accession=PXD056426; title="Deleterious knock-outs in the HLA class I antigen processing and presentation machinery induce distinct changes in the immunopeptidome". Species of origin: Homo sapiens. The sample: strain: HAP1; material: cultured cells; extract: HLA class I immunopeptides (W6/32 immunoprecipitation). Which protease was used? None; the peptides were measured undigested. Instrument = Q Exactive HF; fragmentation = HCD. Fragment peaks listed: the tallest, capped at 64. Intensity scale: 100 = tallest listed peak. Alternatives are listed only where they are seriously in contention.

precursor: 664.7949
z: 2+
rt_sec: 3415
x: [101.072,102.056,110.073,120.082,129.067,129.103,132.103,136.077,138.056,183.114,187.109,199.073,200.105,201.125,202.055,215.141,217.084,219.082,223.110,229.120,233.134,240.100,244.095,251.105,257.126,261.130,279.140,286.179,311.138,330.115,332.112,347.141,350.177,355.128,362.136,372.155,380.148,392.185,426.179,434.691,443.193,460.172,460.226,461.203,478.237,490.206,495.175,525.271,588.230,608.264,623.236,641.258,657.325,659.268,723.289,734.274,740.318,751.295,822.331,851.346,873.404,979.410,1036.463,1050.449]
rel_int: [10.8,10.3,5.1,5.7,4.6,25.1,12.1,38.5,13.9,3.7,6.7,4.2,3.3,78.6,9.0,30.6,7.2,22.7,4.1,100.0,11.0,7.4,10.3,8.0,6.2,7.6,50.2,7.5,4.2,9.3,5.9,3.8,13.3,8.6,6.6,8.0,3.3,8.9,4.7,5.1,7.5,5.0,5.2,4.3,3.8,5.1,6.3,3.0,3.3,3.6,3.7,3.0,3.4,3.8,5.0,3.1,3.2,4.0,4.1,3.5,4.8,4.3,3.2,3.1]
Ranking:
1) VEYSEDQQAM[Oxidation]L: 99%
Modifications: oxidation on M10 | Formula: C55H85N13O23S | Theoretical neutral mass: 1327.5602 Da | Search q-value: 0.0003 | Species: Homo sapiens | Observed mass: 1327.575 Da
Identified fragments: y1+ at 132.10 | y2+ at 279.14 | y3+ at 350.18 | y4+ at 478.24 | b2+ at 229.12 | b3+ at 392.19 | b5+ at 608.26 | b6+ at 723.29 | b7+ at 851.35 | b8+ at 979.41 | b9+ at 1050.45 | y2-CH4SO+ at 215.14 | y2-H2O+ at 261.13 | y3-CH4SO+ at 286.18 | y4-H2O+ at 460.23 | y6-CH4SO+ at 657.33 | y8-CH4SO+ at 873.40 | y9-CH4SO+ at 1036.46 | b4-H2O+ at 461.20 | a2+ at 201.13 | internal SE-H2O at 199.07 | internal QA at 200.11 | internal SE at 217.08 | internal AM[Oxidation] at 219.08 | internal YS-CO at 223.11 | internal DQ at 244.10 | internal YS at 251.11 | internal QQ at 257.13 | internal SED at 332.11 | internal QAM[Oxidation] at 347.14 | internal EYS-H2O at 362.14 | internal DQQ at 372.16 | internal EYS at 380.15 | internal DQQA at 443.19 | internal SEDQ at 460.17 | internal YSED at 495.18 | immonium Q at 101.07 | immonium E at 102.06 | immonium Y at 136.08